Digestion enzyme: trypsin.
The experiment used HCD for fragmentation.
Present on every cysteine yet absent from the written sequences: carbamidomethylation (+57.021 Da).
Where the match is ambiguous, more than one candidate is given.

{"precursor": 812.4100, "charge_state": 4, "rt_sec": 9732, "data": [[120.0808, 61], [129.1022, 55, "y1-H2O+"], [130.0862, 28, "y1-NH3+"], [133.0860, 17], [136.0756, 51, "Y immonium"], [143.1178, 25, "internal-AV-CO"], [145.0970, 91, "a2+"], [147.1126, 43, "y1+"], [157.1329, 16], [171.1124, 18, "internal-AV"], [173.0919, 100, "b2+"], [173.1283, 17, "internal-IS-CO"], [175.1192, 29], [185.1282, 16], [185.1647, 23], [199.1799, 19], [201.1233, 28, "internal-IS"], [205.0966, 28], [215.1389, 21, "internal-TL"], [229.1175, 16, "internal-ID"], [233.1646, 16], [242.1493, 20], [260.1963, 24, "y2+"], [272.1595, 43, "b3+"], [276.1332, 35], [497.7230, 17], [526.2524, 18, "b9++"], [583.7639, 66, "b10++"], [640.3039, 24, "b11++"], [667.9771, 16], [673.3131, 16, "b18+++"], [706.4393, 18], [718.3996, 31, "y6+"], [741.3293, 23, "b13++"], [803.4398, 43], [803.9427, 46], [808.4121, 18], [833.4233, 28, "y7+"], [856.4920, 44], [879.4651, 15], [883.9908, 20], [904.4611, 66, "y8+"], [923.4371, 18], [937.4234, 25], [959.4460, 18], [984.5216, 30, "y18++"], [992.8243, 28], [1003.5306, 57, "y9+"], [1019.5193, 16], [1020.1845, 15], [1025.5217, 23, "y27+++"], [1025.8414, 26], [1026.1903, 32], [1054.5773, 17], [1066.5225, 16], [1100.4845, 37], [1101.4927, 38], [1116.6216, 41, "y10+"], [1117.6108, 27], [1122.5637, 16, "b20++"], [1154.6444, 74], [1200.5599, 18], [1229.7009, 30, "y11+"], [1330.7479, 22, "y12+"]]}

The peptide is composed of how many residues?
Its length is 29 residues.

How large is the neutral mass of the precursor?
Neutral mass: 3245.611 Da; formula: (m/z − 1.00728) × 4.

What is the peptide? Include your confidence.
TAVIDHHNYDISDLGQHTLIVADTEN[Deamidated]LLK
P(correct): 99%